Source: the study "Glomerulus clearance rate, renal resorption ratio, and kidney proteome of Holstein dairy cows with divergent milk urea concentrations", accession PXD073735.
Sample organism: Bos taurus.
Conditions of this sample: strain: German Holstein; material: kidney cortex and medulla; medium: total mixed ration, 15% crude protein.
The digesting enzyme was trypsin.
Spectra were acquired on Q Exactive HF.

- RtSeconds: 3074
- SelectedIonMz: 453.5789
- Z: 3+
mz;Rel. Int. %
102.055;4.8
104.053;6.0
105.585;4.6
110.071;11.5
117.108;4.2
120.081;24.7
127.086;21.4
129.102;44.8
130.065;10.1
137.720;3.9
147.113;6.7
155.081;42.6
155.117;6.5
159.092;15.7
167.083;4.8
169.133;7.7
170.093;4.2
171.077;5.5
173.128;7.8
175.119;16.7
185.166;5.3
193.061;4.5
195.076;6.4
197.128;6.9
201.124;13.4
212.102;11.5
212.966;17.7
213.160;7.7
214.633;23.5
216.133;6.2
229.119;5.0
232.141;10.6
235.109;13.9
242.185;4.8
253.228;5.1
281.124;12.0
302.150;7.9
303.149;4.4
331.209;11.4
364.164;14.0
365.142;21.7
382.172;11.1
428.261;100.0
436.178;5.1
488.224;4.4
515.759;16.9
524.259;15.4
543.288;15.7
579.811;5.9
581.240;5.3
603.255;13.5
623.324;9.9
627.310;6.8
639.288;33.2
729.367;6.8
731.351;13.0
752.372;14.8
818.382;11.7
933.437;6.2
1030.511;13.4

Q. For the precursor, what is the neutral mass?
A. M = (m/z − 1.00728) × 3 = 1357.715 Da.

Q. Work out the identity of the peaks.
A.
y_1 +R: 175.119
y_2 +G: 232.141
y_3 +V: 331.209
y_4 +P: 428.261
y_4²⁺: 214.633
y_5 +D: 543.288
y_6 +W: 729.367
y_9 +PGF: 1030.511
y_9²⁺: 515.759
y_10²⁺ +K: 579.811
y_11²⁺ +S: 623.324
b_2 +LS: 201.124
a_2: 173.128
internal-PGF: 302.150
internal-PGFWD: 603.255
F immonium: 120.081
W immonium: 159.092

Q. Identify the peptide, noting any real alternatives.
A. LSKPGFWDPVGR (prob. 99%)

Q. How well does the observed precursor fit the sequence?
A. +0.4 ppm, based on a calculated m/z of 453.5787.

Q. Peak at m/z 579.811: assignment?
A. The peak at m/z 579.811 is the ion y_10²⁺, which here means the last 10 residues (KPGFWDPVGR), charge 2+.

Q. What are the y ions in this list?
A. y1, y2, y3, y4, y5, y6, y9, y10 and y11.

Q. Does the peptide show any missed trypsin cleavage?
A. None.